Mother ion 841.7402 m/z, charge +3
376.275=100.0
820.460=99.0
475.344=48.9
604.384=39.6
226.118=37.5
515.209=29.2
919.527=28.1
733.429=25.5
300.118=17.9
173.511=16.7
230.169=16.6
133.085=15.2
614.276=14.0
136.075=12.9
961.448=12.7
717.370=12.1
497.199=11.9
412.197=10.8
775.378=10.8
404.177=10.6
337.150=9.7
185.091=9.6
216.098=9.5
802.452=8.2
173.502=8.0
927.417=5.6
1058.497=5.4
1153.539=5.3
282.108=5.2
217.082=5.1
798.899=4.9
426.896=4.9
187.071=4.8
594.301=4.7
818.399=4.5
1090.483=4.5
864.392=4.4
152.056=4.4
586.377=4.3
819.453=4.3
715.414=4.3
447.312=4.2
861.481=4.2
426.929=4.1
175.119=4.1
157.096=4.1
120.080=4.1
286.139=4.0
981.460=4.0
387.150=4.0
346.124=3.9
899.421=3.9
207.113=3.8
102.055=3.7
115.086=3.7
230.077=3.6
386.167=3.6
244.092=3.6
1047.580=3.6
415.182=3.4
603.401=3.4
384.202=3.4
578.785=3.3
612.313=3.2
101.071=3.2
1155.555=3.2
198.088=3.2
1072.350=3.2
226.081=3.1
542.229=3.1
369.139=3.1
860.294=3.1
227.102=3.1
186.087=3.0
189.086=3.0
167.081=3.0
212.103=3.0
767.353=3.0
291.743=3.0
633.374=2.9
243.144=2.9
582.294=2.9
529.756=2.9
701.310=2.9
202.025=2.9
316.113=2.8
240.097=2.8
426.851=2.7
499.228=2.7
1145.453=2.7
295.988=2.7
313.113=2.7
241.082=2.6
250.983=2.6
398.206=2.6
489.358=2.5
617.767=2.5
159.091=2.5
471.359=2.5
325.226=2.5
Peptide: ADEPQWSLYPSDSQVSEEVK(+229.16)
Conf.: 0.99
Modified residues: a TMT 6/10/11-plex tag on K20 | Theoretical neutral mass: 2522.2016 Da | Mass error: -1.1 ppm | Intensity explained: 70% | Bonds covered: 11 of 19 | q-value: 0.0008 | Protein: Secretogranin-1 (CHGB, P05060) | Position in protein: 134-153 | Protein's organism: Homo sapiens | Residues whose order the peaks leave open: A1-D2, P4-L8, P10-S13
Interpreted peaks:
  376.275 y1 +K(+229.16)
  475.344 y2 +V
  604.384 y3 +E
  733.429 y4 +E
  820.460 y5 +S
  919.527 y6 +V
  1047.580 y7 +Q
  717.370 y11 2+
  798.899 y12 2+ +Y
  187.071 b2 +AD
  316.113 b3 +E
  927.417 b8
  1090.483 b9 +Y
  586.377 y3-H2O
  715.414 y4-H2O
  802.452 y5-H2O
  899.421 a8
  157.096 PS-CO internal
  167.081 PS-H2O internal
  185.091 PS internal
  189.086 SE-CO internal
  198.088 SQ-H2O internal
  216.098 SQ internal
  217.082 SE internal
  226.118 PQ internal
  227.102 EP internal
  282.108 PSD-H2O internal
  300.118 PSD internal
  346.124 SEE internal
  387.150 PSDS internal
  412.197 PQW internal
  499.228 PQWS internal
  515.209 PSDSQ internal
  612.313 PQWSL internal
  614.276 PSDSQV internal
  775.378 PQWSLY internal
  101.071 imm Q
  102.055 imm E
  136.075 imm Y
  159.091 imm W
  230.169 intact tag

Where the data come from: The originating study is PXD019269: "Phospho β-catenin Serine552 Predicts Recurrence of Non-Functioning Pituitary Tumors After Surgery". Material from Homo sapiens was analysed. The sample: material: pituitary tumour tissue; clinical group: non-functioning pituitary tumour; extract: TiO2 phosphopeptide enrichment; tmt channels: non-invasive/non-recurrent (126), invasive (127, 129), recurrent (130); fraction: bRPLC fraction 5. The digestion used trypsin. Peptides were fragmented with HCD and the spectra were recorded on LTQ Orbitrap.